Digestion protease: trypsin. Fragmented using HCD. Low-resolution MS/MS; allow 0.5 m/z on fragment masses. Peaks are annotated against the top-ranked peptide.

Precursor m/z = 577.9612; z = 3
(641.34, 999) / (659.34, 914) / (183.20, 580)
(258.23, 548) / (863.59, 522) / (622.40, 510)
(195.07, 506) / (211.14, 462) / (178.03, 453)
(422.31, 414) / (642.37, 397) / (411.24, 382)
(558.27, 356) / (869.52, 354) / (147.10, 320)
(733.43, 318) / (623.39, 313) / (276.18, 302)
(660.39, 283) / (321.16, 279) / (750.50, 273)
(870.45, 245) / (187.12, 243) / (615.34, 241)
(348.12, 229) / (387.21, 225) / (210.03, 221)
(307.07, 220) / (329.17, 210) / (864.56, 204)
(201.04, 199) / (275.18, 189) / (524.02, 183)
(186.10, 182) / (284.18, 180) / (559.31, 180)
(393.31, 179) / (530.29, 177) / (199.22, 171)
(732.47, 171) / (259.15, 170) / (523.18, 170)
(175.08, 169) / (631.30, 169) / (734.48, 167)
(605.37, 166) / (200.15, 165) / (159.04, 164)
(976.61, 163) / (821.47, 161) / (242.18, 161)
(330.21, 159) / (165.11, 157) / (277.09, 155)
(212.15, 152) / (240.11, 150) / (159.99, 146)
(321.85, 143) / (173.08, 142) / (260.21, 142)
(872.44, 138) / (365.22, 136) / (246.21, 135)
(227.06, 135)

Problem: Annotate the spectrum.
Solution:
147.10  y1 +K
275.18  y2 +Q
422.31  y3 +F
276.18  y4^2 +E
622.40  y5 +A
750.50  y6 +Q
863.59  y7 +L
976.61  y8 +L
195.07  b2 +HG
411.24  b4 +SE
558.27  b5 +F
659.34  b6 +T
869.52  b8 +PL
258.23  y2-NH3
605.37  y5-NH3
732.47  y6-H2O
733.43  y6-NH3
641.34  b6-H2O
530.29  a5
642.37  b6-H2O+i
660.39  b6+i
734.48  y6-NH3+i
864.56  y7+i
870.45  b8+i

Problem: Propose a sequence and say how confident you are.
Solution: HGSEFTPLLQAEFQK
Confidence: very strong, 99%